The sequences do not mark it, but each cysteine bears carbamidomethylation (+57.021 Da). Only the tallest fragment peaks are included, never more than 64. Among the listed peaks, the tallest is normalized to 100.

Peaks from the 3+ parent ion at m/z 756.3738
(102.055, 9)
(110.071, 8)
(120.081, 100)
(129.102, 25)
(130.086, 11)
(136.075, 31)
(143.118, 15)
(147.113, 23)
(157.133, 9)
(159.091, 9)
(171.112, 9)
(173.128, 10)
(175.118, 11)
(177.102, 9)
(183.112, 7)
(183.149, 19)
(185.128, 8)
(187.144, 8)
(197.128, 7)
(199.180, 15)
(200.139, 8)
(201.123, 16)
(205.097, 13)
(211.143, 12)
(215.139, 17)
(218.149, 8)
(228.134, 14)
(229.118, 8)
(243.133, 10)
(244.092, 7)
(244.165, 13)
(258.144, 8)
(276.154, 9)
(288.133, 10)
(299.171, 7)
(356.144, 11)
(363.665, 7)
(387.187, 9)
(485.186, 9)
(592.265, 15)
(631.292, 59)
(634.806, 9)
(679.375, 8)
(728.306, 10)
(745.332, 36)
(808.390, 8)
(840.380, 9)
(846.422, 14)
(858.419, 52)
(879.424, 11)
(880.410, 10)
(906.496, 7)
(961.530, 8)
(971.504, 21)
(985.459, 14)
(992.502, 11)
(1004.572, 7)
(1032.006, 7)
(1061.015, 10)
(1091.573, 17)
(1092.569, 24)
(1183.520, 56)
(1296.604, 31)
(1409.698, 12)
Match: FGGSNIIEIDDLIINPEEEK with a sodium ion in place of a proton (+21.982 Da) (unlocalised)
Reliability: weak
Alternatives: none found
Observed mass: 2266.100 Da
Assignments:
(102.055, 9) immonium E
(110.071, 8) none
(120.081, 100) immonium F
(129.102, 25) y1-H2O
(130.086, 11) y1-NH3
(136.075, 31) none
(143.118, 15) none
(147.113, 23) y1
(157.133, 9) none
(159.091, 9) none
(171.112, 9) none
(173.128, 10) none
(175.118, 11) none
(177.102, 9) a2
(183.112, 7) none
(183.149, 19) none
(185.128, 8) none
(187.144, 8) none
(197.128, 7) none
(199.180, 15) none
(200.139, 8) internal NI-CO
(201.123, 16) internal DL-CO
(205.097, 13) b2
(211.143, 12) none
(215.139, 17) internal IE-CO
(218.149, 8) none
(228.134, 14) internal NI
(229.118, 8) internal DL
(243.133, 10) internal IE
(244.092, 7) none
(244.165, 13) none
(258.144, 8) y2-H2O
(276.154, 9) y2
(288.133, 10) none
(299.171, 7) none
(356.144, 11) internal PEE
(363.665, 7) none
(387.187, 9) y3-H2O
(485.186, 9) internal PEEE
(592.265, 15) none
(631.292, 59) y5
(634.806, 9) none
(679.375, 8) none
(728.306, 10) y6-NH3
(745.332, 36) y6
(808.390, 8) none
(840.380, 9) none
(846.422, 14) y14++
(858.419, 52) y7
(879.424, 11) none
(880.410, 10) none
(906.496, 7) none
(961.530, 8) none
(971.504, 21) y8
(985.459, 14) none
(992.502, 11) none
(1004.572, 7) none
(1032.006, 7) y18++
(1061.015, 10) none
(1091.573, 17) none
(1092.569, 24) none
(1183.520, 56) b11
(1296.604, 31) b12
(1409.698, 12) b13

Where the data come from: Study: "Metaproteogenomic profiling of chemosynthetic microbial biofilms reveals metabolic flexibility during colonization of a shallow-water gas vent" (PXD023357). Conditions of this sample: organism: microbial mat metagenome (Epsilon- and Gammaproteobacteria); material: filamentous microbial biofilm; setting: shallow-water marine gas vent, about 3 m depth; extract: total protein, Laemmli buffer and urea, in-gel trypsin digest; method: label-free nanoLC-MS/MS, C18, Q Exactive HF, data-dependent acquisition. Enzyme: trypsin.